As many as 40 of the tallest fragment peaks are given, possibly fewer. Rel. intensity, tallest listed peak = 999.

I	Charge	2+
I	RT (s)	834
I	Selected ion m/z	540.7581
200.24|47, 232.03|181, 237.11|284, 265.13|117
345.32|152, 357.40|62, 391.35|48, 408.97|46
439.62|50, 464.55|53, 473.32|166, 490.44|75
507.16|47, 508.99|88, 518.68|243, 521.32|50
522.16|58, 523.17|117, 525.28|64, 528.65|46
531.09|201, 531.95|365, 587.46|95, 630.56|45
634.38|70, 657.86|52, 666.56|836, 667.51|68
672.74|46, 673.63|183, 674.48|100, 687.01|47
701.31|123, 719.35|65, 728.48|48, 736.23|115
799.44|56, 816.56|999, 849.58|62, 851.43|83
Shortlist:
1. TYDNNQIGR, 0.99
Modifications: none
Molecular formula: C44H69N15O17
Calculated mass: 1079.4996 Da
Error: +1.9 ppm
Backbone bonds with an ion: 7 of 8
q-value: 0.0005
Measured neutral mass: 1079.502 Da
Order not fixed by the main ion series: G8-R9
Identified fragments:
- y2, 232.03
- a2, 237.11
- b2, 265.13
- y3, 345.32
- y7 2+, 408.97
- y4, 473.32
- y8 2+, 490.44
- parent-H2O 2+, 531.95
- y5, 587.46
- y6, 701.31
- b6-NH3, 719.35
- b6, 736.23
- y7-NH3, 799.44
- y7, 816.56
- b7, 849.58

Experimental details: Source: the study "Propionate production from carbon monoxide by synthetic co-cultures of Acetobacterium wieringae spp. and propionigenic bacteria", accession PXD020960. Species listed for the study: Acetobacterium wieringae and Anaerotignum neopropionicum DSM 3847. Sample conditions: strain: Acetobacterium wieringae strain JM + Anaerotignum neopropionicum DSM 3847; material: cell pellet; treatment: carbon monoxide with 20 mM acetate; medium: basal medium with 1 mM formate, 0.1 g/L yeast extract, 20 mM acetate, CO/N2/CO2 (50:30:20) headspace; time: day 15; extract: SDS lysate, in-gel trypsin digest; fraction: gel slice 3. Proteins were cut into peptides with trypsin. The instrument in this experiment was LTQ Orbitrap; ions were fragmented by CID. Expect fragment mass errors of up to 0.5 m/z.